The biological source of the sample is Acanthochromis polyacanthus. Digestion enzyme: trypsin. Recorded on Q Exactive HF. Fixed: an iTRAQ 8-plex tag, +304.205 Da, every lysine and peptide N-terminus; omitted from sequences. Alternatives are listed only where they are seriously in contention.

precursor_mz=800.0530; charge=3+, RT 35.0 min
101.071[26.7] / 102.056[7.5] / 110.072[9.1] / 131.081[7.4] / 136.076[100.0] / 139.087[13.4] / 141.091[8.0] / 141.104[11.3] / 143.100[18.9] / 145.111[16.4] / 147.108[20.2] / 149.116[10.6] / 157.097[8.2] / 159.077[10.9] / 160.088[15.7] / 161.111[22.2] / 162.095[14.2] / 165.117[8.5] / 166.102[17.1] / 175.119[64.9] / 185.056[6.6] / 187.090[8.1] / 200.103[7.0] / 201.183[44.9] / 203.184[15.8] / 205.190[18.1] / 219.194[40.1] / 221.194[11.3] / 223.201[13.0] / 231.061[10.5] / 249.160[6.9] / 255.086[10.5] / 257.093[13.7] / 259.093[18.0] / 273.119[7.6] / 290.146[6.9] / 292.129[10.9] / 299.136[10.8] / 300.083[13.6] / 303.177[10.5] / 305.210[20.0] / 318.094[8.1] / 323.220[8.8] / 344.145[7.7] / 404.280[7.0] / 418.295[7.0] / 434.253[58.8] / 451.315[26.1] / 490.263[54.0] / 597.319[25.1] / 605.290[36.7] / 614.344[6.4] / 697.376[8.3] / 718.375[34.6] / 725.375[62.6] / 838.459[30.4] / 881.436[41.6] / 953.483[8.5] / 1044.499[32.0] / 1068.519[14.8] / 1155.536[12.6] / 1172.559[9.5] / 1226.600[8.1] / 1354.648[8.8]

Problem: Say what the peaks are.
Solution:
ion	m/z
y1 +R	175.119
y2 +D	290.146
y4 +SL	490.263
y5 +D	605.290
y6 +L	718.375
y7 +Y	881.436
y8 +Y	1044.499
y9 +Q	1172.559
b1 +E	434.253
b2 +Y	597.319
b3 +Q	725.375
b4 +L	838.459
b5 +N[Deamidated]	953.483
b6 +D	1068.519
b7 +S	1155.536
b8 +A	1226.600
b9 +Q	1354.648
y2-NH3	273.119
a3	697.376
SA-CO internal	131.081
SA internal	159.077
AQ internal	200.103
N[Deamidated]D internal	231.061
YQ internal	292.129
N[Deamidated]DS-H2O internal	300.083
N[Deamidated]DS internal	318.094
LN[Deamidated]D internal	344.145
imm. Q	101.071
imm. E	102.056
imm. Y	136.076

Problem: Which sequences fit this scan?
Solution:
1. EYQLN[Deamidated]DSAQYYLDSLDR (very high, 98%)

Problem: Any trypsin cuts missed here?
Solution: Count: 0.

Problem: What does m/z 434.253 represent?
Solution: The peak at m/z 434.253 belongs to b1, i.e. the first residue (E), charge 1+.

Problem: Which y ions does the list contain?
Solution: y1, y2, y4, y5, y6, y7, y8 and y9.

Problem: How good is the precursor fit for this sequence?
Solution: The m/z calculates to 800.0499, so the error is +3.9 ppm.